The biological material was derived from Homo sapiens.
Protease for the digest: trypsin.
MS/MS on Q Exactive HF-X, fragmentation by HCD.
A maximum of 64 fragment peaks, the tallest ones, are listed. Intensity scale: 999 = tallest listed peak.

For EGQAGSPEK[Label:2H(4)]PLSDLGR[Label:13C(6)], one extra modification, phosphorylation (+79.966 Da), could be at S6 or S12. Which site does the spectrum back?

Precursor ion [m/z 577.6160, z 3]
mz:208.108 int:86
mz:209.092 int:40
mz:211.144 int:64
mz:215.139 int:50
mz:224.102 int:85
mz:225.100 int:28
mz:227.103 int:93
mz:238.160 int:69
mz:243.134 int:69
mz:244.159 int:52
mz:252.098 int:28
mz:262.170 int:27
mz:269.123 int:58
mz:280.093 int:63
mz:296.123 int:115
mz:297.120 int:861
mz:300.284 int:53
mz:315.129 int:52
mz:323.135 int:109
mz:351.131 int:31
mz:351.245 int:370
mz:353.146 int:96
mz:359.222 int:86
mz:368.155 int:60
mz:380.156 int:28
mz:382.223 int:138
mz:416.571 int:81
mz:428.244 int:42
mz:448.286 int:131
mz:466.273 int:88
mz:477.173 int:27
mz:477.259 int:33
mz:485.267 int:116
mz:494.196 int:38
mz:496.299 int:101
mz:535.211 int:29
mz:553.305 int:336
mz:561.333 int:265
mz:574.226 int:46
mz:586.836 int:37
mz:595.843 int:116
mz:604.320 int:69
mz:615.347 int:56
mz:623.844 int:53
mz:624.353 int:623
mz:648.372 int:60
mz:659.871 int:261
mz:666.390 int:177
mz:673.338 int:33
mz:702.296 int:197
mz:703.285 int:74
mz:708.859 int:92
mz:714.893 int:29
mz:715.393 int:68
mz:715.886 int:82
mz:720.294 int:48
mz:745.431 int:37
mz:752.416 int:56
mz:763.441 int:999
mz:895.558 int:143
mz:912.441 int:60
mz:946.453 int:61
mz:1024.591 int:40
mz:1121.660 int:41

The site that agrees with y5 at 553.305, y10++ at 561.333 and y7 at 763.441 is S6 and not S12. With the modification at S6, the peptide reads EGQAGS[Phospho]PEK[Label:2H(4)]PLSDLGR[Label:13C(6)].

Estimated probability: 0.99
Assignments: [(238.160, "y2"), (351.245, "y3"), (466.273, "y4"), (553.305, "y5"), (666.390, "y6"), (763.441, "y7"), (382.223, "y7++"), (895.558, "y8"), (448.286, "y8++"), (1024.591, "y9"), (1121.660, "y10"), (561.333, "y10++"), (673.338, "y12++"), (708.859, "y13++"), (315.129, "b3"), (648.372, "y6-H2O"), (745.431, "y7-H2O"), (595.843, "y11-H3PO4++"), (624.353, "y12-H3PO4++"), (659.871, "y13-H3PO4++"), (752.416, "y15-H3PO4++"), (297.120, "b3-H2O"), (368.155, "b4-H2O"), (209.092, "int. PE-H2O"), (211.144, "int. PL"), (227.103, "int. PE"), (244.159, "int. EK[Label:2H(4)]-H2O"), (262.170, "int. EK[Label:2H(4)]"), (359.222, "int. PEK[Label:2H(4)]")]